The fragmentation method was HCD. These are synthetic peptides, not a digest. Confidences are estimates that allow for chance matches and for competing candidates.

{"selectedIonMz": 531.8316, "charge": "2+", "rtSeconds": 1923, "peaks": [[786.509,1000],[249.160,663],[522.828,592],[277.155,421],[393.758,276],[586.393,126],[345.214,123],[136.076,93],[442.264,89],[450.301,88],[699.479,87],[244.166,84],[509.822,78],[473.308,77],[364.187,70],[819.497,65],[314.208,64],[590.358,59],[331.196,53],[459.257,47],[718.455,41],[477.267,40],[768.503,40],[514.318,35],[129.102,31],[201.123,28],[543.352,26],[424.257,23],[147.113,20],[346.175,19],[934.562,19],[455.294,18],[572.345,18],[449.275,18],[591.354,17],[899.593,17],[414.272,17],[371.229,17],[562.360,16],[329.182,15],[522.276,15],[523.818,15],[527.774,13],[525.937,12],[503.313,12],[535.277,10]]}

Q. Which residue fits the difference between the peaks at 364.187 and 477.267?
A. The residue matching the gap of 113.080 is leucine or isoleucine (L/I), residue mass 113.084.

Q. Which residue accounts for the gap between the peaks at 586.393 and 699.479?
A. The peaks are 113.086 apart, matching leucine or isoleucine (L/I) with residue mass 113.084.

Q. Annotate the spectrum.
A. 147.113: y1, 244.166: y2, 345.214: y3, 473.308: y4, 586.393: y5, 699.479: y6, 786.509: y7, 393.758: y7++, 899.593: y8, 450.301: y8++, 277.155: b2, 364.187: b3, 477.267: b4, 590.358: b5, 718.455: b6, 819.497: b7, 129.102: y1-H2O, 455.294: y4-H2O, 768.503: y7-H2O, 346.175: b3-H2O, 459.257: b4-H2O, 572.345: b5-H2O, 249.160: a2, 449.275: a4, 562.360: a5, 522.828: parent-H2O++, 201.123: internal IS, 314.208: internal ISL, 136.076: Y immonium

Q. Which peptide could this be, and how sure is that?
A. YISLLKTPK
Conf.: near certain, 99%

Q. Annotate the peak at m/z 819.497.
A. What appears at m/z 819.497 is b7, namely the first 7 residues (YISLLKT), charge 1+.

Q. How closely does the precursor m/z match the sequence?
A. The calculated value is m/z 531.8315, and the resulting error is +0.2 ppm.